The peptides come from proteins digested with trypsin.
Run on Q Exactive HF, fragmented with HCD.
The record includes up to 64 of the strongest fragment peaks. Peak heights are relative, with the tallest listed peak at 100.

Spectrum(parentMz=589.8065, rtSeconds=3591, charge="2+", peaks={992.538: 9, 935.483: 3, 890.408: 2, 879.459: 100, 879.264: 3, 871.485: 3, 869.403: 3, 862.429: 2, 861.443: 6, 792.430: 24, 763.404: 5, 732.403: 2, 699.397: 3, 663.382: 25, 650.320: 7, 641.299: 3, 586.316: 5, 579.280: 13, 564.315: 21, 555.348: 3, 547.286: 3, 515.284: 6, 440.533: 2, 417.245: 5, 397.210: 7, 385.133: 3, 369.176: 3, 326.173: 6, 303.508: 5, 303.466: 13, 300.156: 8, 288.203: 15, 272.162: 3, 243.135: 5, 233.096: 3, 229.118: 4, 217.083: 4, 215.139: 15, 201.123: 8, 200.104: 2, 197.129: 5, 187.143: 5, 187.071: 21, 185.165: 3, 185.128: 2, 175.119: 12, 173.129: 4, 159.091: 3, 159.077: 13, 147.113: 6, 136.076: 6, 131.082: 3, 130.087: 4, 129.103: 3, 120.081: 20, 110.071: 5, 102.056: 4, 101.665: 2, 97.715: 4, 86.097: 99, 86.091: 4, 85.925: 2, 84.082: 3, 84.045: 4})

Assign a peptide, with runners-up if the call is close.
- DAISEVFELR | very high, 99%

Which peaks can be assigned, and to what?
175.119	y1
288.203	y2
417.245	y3
564.315	y4
663.382	y5
792.430	y6
879.459	y7
992.538	y8
187.071	b2
300.156	b3
547.286	y4-NH3
861.443	y7-H2O
862.429	y7-NH3
369.176	b4-H2O
159.077	a2
272.162	a3
173.129	internal IS-CO
185.128	internal AI
201.123	internal IS
215.139	internal EL-CO
217.083	internal SE
229.118	internal EV
243.135	internal EL
84.045	immonium E-H2O
86.097	immonium L/I
102.056	immonium E
120.081	immonium F